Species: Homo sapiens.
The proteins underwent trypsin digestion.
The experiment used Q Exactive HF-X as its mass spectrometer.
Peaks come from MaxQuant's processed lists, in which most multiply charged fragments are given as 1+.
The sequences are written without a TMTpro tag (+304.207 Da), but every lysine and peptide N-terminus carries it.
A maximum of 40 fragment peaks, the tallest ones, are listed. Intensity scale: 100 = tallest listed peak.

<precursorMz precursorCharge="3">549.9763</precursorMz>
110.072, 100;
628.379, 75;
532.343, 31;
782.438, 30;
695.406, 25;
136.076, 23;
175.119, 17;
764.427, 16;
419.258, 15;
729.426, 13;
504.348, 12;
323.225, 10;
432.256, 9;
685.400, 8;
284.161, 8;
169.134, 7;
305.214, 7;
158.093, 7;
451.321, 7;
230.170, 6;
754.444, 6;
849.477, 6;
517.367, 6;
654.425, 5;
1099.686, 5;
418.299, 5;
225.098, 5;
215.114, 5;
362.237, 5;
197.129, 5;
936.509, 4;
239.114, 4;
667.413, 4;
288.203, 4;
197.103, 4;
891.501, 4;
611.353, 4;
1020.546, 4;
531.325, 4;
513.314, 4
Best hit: GGIYSHTPVSLGR, high
Elemental formula: C67[13C]7H119N19[15N]2O21
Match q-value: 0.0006
Protein: Tubulointerstitial nephritis antigen-like (TINAGL1, Q9GZM7)
Protein's organism: Homo sapiens
Residues whose order the peaks leave open: S10-G12
Identified fragments: 110.072 (immonium H); 136.076 (immonium Y); 158.093 (y_1-NH3); 169.134 (internal-PV-CO); 175.119 (y_1); 197.103 (internal-SH-CO); 197.129 (internal-PV); 215.114 (y_2-NH3); 225.098 (internal-SH); 239.114 (internal-HT); 284.161 (internal-PVS); 305.214 (tag ion); 362.237 (b_1); 419.258 (b_2); 432.256 (y_4); 504.348 (a_3); 513.314 (y_5-H2O); 531.325 (y_5); 532.343 (b_3); 611.353 (y_6-NH3); 628.379 (y_6); 667.413 (a_4); 695.406 (b_4); 729.426 (y_7); 754.444 (a_5); 764.427 (b_5-H2O); 782.438 (b_5); 1020.546 (b_7)